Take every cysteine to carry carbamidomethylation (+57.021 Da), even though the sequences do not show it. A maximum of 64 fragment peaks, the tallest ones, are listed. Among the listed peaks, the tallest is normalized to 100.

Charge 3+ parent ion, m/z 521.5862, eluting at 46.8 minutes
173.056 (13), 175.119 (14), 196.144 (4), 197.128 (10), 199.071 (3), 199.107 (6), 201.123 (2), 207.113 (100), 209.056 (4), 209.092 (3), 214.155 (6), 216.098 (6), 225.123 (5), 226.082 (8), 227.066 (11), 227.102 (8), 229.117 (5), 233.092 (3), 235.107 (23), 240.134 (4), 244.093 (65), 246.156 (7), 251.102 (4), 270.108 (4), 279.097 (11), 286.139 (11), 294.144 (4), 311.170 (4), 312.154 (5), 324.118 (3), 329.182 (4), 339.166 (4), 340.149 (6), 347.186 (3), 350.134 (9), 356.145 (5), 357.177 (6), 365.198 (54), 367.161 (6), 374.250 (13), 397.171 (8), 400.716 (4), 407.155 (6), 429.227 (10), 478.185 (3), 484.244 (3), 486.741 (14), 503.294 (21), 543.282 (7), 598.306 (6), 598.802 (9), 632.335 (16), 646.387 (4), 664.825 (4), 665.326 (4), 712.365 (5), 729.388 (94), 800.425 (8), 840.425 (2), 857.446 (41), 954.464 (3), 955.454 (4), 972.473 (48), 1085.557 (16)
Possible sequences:
- AYDQIDGAPEEKAR (confidence 99%)
Modified residues: none
Monoisotopic mass: 1561.7372 Da
Precursor error: -0.3 ppm
Matched intensity: 86%
Bonds covered: 12 of 13
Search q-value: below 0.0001
Measured neutral mass: 1561.737 Da
Annotated peaks:
173.056 13 internal-DG
175.119 14 y1
196.144 4 ?
197.128 10 ?
199.071 3 ?
199.107 6 internal-PE-CO
201.123 2 internal-ID-CO
207.113 100 a2
209.056 4 ?
209.092 3 internal-PE-H2O
214.155 6 ?
216.098 6 internal-DQ-CO
225.123 5 ?
226.082 8 ?
227.066 11 ?
227.102 8 internal-PE
229.117 5 internal-ID
233.092 3 ?
235.107 23 b2
240.134 4 ?
244.093 65 internal-DQ
246.156 7 y2
251.102 4 internal-YD-CO
270.108 4 ?
279.097 11 internal-YD
286.139 11 internal-IDG
294.144 4 ?
311.170 4 internal-EKA-H2O
312.154 5 ?
324.118 3 ?
329.182 4 internal-EKA
339.166 4 ?
340.149 6 ?
347.186 3 ?
350.134 9 b3
356.145 5 internal-PEE
357.177 6 internal-DQI
365.198 54 y6^2
367.161 6 ?
374.250 13 y3
397.171 8 ?
400.716 4 y7^2
407.155 6 internal-YDQ
429.227 10 y8^2
478.185 3 ?
484.244 3 ?
486.741 14 y9^2
503.294 21 y4
543.282 7 y10^2
598.306 6 y11-H2O^2
598.802 9 y11-NH3^2
632.335 16 y5
646.387 4 ?
664.825 4 y12^2
665.326 4 y12^2 13C
712.365 5 y6-NH3
729.388 94 y6
800.425 8 y7
840.425 2 y8-NH3
857.446 41 y8
954.464 3 y9-H2O
955.454 4 y9-NH3
972.473 48 y9
1085.557 16 y10

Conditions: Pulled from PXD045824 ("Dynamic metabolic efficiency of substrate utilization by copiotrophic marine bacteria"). Species in the dataset: Alteromonas macleodii and Ruegeria pomeroyi DSS-3. Recorded for this sample: strain: DSS-3; material: cells; medium: glucose + acetate. Digest: trypsin. Instrument of acquisition: Orbitrap Fusion.